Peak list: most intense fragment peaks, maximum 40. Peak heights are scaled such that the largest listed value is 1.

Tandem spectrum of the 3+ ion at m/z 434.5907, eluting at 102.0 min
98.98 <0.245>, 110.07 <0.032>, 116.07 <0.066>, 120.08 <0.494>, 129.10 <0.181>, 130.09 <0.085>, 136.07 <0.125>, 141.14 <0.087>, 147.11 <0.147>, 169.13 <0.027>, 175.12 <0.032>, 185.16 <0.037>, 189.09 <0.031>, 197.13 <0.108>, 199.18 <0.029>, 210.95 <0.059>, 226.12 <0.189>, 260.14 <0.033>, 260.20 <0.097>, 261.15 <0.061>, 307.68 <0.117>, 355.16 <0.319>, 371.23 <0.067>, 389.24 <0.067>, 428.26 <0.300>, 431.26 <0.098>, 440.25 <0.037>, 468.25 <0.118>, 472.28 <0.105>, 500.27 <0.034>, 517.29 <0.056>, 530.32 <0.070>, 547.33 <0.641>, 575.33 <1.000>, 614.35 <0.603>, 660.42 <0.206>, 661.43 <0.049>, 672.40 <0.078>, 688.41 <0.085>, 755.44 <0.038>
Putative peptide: RLTGFLPQEIK (0.99)
Modified residues: none; Elemental formula: C60H100N16O16; Monoisotopic mass: 1300.7503 Da; Backbone bonds with an ion: 7 of 10; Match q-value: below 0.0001; Protein's organism: Saccharomyces cerevisiae; Measured neutral mass: 1300.750 Da; Order not shown by the fragments: R1-G4
Fragment matches:
ion	m/z
y(1)	147.11
y(2)	260.20
y(3)	389.24
y(4)	517.29
y(5)	614.35
y(5)^2+	307.68
b(4)	428.26
b(5)	575.33
b(6)	688.41
y(1)-18	129.10
y(1)-17	130.09
y(3)-18	371.23
y(4)-17	500.27
a(5)	547.33
a(6)	660.42
int. PQ	226.12
int. PQE	355.16
int. LPQE	468.25
F immonium	120.08

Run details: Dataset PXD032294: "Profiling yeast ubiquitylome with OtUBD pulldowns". The sample material stems from Saccharomyces cerevisiae. Proteolysis: trypsin. MS instrument: Q Exactive.